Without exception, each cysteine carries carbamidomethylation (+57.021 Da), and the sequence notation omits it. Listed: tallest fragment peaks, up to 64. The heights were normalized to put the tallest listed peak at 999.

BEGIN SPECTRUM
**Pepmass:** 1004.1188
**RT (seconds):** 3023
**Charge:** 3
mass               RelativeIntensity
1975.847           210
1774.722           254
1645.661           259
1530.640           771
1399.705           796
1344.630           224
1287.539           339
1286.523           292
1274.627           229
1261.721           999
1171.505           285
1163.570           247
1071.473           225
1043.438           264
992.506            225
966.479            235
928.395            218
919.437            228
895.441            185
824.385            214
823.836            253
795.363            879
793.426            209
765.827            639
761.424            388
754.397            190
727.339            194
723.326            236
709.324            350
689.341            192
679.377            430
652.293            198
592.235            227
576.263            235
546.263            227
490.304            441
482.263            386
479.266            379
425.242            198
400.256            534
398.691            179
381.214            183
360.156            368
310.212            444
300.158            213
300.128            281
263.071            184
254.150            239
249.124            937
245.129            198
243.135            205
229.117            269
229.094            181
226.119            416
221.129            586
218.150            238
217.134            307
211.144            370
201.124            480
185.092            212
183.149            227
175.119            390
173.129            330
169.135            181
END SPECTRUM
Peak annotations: 218.150 y2 +AK; 381.214 y3 +Y; 482.263 y4 +T; 928.395 y7 +DW[Oxidation]E; 1043.438 y8 +D; 1171.505 y9 +Q; 1286.523 y10 +D; 1530.640 y12 +PF; 765.827 y12²⁺; 1645.661 y13 +D; 1774.722 y14 +E; 249.124 b2 +TF; 727.339 b6; 824.385 b7 +P; 201.124 y2-NH3; 795.363 y6-H2O; 546.263 b5-H2O; 709.324 b6-H2O; 221.129 a2; 310.212 internal PIV; 360.156 internal DPF
Putative peptide: TFVSEYPIVSIEDPFDQDDW[Oxidation]ETYAK
Match confidence: 70%
Not ruled out: -
Precursor neutral mass: 3009.335 Da

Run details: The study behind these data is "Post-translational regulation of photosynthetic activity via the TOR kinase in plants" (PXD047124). The biological material was derived from Nicotiana benthamiana. Sample details: material: leaf; treatment: biotin labelling; time: 2 h; extract: streptavidin enrichment of biotinylated proteins. Enzyme: trypsin. Instrument: Q Exactive (fragmentation by HCD).